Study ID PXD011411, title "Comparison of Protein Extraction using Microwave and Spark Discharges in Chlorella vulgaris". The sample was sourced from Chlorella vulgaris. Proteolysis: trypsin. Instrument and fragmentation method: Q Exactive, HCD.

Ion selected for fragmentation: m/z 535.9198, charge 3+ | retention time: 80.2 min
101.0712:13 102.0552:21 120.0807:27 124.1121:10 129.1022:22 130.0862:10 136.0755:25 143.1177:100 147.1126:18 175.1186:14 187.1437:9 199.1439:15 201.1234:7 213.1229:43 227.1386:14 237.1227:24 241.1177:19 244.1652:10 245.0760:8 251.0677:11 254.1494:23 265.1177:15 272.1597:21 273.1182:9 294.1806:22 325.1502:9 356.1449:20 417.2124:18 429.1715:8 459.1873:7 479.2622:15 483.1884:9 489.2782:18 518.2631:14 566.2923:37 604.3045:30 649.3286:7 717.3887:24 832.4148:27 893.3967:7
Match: [+57.0215]-LTYTLDEM[+15.9949]SGQFK
Match confidence: 0.40
Measured neutral mass: 1604.738 Da
Peaks accounted for:
* 147.1126 = y1
* 294.1806 = y2
* 479.2622 = y4
* 566.2923 = y5
* 272.1597 = b2
* 129.1022 = y1-H2O
* 130.0862 = y1-NH3
* 649.3286 = y6-CH4SO
* 893.3967 = y8-CH4SO
* 254.1494 = b2-H2O
* 417.2124 = b3-H2O
* 518.2631 = b4-H2O
* 143.1177 = a1
* 244.1652 = a2
* 237.1227 = int TY-CO
* 245.0760 = int DE
* 265.1177 = int TY
* 273.1182 = int SGQ
* 101.0712 = Imm-Q
* 102.0552 = Imm-E
* 120.0807 = Imm-F
* 136.0755 = Imm-Y